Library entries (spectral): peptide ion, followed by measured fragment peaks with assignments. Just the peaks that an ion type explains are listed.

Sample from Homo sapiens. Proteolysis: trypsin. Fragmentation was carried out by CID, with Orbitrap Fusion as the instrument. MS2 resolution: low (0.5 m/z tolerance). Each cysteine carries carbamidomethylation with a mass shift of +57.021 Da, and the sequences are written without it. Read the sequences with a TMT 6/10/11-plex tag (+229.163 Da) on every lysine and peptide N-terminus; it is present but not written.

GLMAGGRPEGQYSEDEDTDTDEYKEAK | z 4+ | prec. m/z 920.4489
376.20 8 y_1
436.75 12 b_7(2+)
447.31 15 y_2
531.29 12 b_3
548.86 30 y_5(2+)
549.92 32 b_9(2+)
576.35 10 y_3
602.33 8 b_4
613.37 79 y_6(2+)
671.06 7 y_7(2+)
721.53 79 y_8(2+)
778.89 11 y_9(2+)
829.58 71 y_10(2+)
832.16 26 b_14(2+)
889.81 68 b_15(2+)
951.44 42 y_12(2+) or b_8-H2O
954.24 8 b_16(2+)
1009.25 11 y_13(2+)
1011.45 100 b_17(2+)
1094.10 11 y_25(3+)
1119.87 43 b_19(2+)
1131.65 13 y_26(3+)
1198.53 13 y_16(2+)
1227.56 74 b_21(2+)
1290.93 25 y_18(2+)
1291.92 28 b_22(2+)
1404.29 17 y_20(2+)
Estimated confidence: 99%

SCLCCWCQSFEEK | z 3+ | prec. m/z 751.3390
289.31 7 a_1
376.42 47 y_1
377.43 8 y_1 13C
477.43 7 b_2
489.77 8 y_6-H2O(2+)
505.47 68 y_2
506.51 15 y_2 13C
549.23 30 b_6(2+)
579.18 12 y_7(2+)
590.45 17 b_3
591.63 6 b_3 13C
616.43 13 y_3-H2O
634.51 100 y_3
635.55 32 y_3 13C
672.27 12 y_8(2+)
722.31 12 a_4
736.73 86 b_9(2+)
742.96 10 y_9-H2O(2+)
763.35 6 y_4-H2O
781.38 49 y_4
809.88 8 b_10(2+)
832.33 9 y_10(2+)
850.30 8 y_5-H2O
868.30 34 y_5
869.38 17 y_5 13C
874.70 46 b_11(2+)
910.26 28 b_5
929.73 6 b_12-H2O(2+)
939.30 44 b_12(2+)
996.26 12 y_6
997.24 8 y_6 13C
1256.24 16 b_7
1257.20 12 b_7 13C
1384.43 10 b_8
1385.43 11 b_8 13C
Estimated confidence: 99%

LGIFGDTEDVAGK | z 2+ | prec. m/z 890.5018
343.30 26 b_1
376.31 30 y_1
400.32 42 b_2
401.29 15 b_2 13C
433.34 36 y_2
485.45 29 a_3
504.43 42 y_3
505.49 16 y_3 13C
513.40 56 b_3
603.38 100 y_4
660.41 36 b_4
718.36 33 y_5
832.26 98 b_6
847.54 20 y_6
948.37 95 y_7
1177.28 72 b_9
1267.41 36 y_10
1437.70 19 y_12
Estimated confidence: 99%